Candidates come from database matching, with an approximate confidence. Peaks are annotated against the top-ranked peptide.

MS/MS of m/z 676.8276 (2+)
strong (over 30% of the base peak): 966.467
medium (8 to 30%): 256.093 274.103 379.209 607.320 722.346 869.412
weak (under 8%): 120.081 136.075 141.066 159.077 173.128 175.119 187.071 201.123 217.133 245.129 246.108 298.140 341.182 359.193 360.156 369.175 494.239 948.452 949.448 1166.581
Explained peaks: y_1 at 175.119; y_3 at 379.209; y_4 at 494.239; y_5 at 607.320; y_6 at 722.346; y_7 at 869.412; y_8 at 966.467; y_10 at 1166.581; b_2 at 187.071; b_3 at 274.103; y_8-H2O at 948.452; y_8-NH3 at 949.448; b_3-H2O at 256.093; b_4-H2O at 369.175; a_2 at 159.077; a_3 at 246.108; internal-SL-CO at 173.128; internal-SL at 201.123; internal-PF-CO at 217.133; internal-PF at 245.129; internal-PFD at 360.156; imm(F) at 120.081
Top hit: ADSLPFDLDGFR, probability 0.99
Modified residues: none; Formula: C61H89N15O20; Calculated monoisotopic mass: 1351.6408 Da; Explained intensity: 94%; Species: Pseudomonas aeruginosa; Precursor neutral mass: 1351.641 Da; Order not shown by the fragments: A1-D2, G10-F11

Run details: The biological material was derived from Pseudomonas aeruginosa BWHPSA046. Target proteins of the cyclophostin/cyclipostin analog inhibitor probe CyC32yne were captured from a total lysate of Pseudomonas aeruginosa PAO1 by click-chemistry activity-based protein profiling. Probe-treated lysate was compared with a DMSO control lysate by label-free proteomics. Recorded for this sample: strain: PAO1; material: total cell lysate; extract: streptavidin enrichment of desthiobiotin-clicked proteins. Proteolysis: trypsin. Mass spectrometer used: Q Exactive Plus. The software merged each recognised isotope cluster into one peak at charge 1.